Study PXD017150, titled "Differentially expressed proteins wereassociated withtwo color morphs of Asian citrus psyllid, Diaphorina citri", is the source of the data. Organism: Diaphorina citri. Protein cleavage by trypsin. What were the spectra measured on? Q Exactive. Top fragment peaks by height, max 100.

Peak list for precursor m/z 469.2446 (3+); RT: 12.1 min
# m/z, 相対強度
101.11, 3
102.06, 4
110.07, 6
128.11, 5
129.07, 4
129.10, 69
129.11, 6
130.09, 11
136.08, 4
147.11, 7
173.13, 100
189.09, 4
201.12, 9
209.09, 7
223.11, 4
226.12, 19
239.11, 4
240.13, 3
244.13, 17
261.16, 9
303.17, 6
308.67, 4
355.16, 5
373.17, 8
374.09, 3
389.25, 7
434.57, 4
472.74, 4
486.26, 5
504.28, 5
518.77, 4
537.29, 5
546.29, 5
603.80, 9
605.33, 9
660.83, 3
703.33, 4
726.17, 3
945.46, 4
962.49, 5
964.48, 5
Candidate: SLDKELDTDKNK, secure, 99%
Modified residues: none | Elemental formula: C58H100N16O24 | Theoretical neutral mass: 1404.7096 Da | Share of listed intensity explained: 72% | Bonds covered: 7 of 11 | Residues whose order the peaks leave open: S1-L2, D3-K4, E5-D7
Assignments:
m/z 147.11: y1
m/z 261.16: y2
m/z 389.25: y3
m/z 504.28: y4
m/z 605.33: y5
m/z 303.17: y5^2+
m/z 962.49: y8
m/z 201.12: b2
m/z 129.10: y1-18
m/z 130.09: y1-17
m/z 244.13: y2-17
m/z 945.46: y8-17
m/z 472.74: y8-18^2+
m/z 173.13: a2
m/z 355.16: int. DKE-18
m/z 373.17: int. DKE
m/z 486.26: int. LDKE
m/z 101.11: imm. K
m/z 102.06: imm. E